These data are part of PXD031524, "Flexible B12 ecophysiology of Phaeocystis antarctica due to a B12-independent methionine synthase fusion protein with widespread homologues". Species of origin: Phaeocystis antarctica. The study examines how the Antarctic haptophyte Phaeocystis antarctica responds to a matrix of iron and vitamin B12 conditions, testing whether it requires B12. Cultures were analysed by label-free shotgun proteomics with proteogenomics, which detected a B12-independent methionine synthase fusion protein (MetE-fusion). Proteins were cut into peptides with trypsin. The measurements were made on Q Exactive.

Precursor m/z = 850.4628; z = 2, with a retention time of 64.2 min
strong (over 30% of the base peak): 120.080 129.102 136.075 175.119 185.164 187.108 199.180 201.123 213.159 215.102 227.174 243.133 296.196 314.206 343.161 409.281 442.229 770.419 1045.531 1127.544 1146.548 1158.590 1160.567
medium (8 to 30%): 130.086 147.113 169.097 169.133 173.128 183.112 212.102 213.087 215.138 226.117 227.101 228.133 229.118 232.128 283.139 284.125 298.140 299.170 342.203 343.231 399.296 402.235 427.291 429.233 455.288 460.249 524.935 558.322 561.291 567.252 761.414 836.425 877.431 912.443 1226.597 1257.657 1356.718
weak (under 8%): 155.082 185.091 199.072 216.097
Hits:
1. LISLIDPASGATTNAQK 99%
Modified residues: none | Molecular formula: C73H126N20O26 | Precursor mass error: -2.4 ppm | Intensity explained: 36% | Cleavages seen: 9 of 16 | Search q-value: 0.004 | Species: Phaeocystis antarctica
What each peak is: y11 1045.53 | b3-18 296.20 | y12 1160.57 | b3 314.21 | a2 199.18 | y1-18 129.10 | b2 227.17 | b4-18 409.28 | b4 427.29 | int SLID 429.23 | int LID 342.20 | y1 147.11 | a4 399.30 | y9 877.43 | int DPA 284.13 | y4 460.25 | y5 561.29 | y1-17 130.09 | int ASG 216.10
Probably mixed in: DVQVVGDDLTVTNPVK (2+), giving b2 215.10 | b3 343.16 | y3 343.23 | b4 442.23 | y5 558.32 | y11 1158.59 | y12 1257.66